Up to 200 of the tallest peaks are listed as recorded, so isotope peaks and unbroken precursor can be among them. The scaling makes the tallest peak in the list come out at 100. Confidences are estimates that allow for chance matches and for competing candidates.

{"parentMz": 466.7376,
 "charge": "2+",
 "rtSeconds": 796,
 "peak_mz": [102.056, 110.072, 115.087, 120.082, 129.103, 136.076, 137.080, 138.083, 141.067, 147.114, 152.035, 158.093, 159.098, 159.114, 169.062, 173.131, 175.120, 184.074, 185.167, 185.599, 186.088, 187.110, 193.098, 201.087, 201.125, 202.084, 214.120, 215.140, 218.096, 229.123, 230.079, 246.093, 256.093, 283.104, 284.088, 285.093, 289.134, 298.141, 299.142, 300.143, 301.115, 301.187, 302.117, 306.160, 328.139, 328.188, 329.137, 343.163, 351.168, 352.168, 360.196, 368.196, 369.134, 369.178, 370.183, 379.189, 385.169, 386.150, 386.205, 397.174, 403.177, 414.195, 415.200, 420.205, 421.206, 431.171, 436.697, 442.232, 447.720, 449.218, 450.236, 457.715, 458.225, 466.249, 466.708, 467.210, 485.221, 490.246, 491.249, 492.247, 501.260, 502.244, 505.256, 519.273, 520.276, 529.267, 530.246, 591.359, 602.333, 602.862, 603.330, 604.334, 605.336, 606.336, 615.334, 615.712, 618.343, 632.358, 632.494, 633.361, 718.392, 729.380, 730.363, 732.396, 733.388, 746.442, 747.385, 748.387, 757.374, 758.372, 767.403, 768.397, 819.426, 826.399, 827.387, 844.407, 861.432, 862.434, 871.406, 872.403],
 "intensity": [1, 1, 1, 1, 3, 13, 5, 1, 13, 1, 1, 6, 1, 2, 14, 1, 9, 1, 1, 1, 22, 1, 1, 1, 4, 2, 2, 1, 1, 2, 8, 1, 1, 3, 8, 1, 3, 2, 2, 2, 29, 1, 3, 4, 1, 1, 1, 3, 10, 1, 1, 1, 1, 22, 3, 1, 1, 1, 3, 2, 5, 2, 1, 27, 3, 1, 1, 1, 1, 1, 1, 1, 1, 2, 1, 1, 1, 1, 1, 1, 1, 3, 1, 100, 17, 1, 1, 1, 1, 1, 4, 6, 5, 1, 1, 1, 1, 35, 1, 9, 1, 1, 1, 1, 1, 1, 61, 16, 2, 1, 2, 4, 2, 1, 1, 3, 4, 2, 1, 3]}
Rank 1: ANDIVNMR
Probability correct: 0.99
Modified residues: none
Molecular formula: C37H65N13O13S
Calculated mass: 931.4546 Da
Protein's organism: Acididesulfobacillus acetoxydans
Measured neutral mass: 931.461 Da
Marked peaks: 175.12 y1 +R; 306.16 y2 +M; 420.21 y3 +N; 519.27 y4 +V; 632.36 y5 +I; 747.39 y6 +D; 861.43 y7 +N; 186.09 b2 +AN; 301.12 b3 +D; 289.13 y2-NH3; 403.18 y3-NH3; 501.26 y4-H2O; 502.24 y4-NH3; 615.33 y5-NH3; 729.38 y6-H2O; 730.36 y6-NH3; 844.41 y7-NH3; 169.06 b2-NH3; 283.10 b3-H2O; 284.09 b3-NH3; 397.17 b4-NH3; 158.09 a2; 458.23 precursor-NH3 2+; 202.08 internal-ND-CO; 214.12 internal-VN; 218.10 internal-NM-CO; 230.08 internal-ND; 246.09 internal-NM; 328.19 internal-DIV; 343.16 internal-NDI; 442.23 internal-NDIV; 159.10 a2 M+1; 285.09 b3-NH3 M+1; 302.12 b3 M+1; 421.21 y3 M+1; 520.28 y4 M+1; 633.36 y5 M+1; 748.39 y6 M+1; 862.43 y7 M+1

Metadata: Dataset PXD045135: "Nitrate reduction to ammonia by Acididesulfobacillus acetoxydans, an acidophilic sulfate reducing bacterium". Species sampled: Acididesulfobacillus acetoxydans. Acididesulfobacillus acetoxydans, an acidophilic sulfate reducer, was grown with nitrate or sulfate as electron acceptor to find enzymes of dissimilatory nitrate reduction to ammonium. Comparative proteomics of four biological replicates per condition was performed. Sample conditions: strain: DSM 29876; material: cells; medium: anoxic basal medium with glycerol and yeast extract; time: mid-exponential phase; treatment: nitrate as electron acceptor (20 mM nitrate). Protease: trypsin. The spectra come from Orbitrap Exploris 480, and fragmentation was by HCD.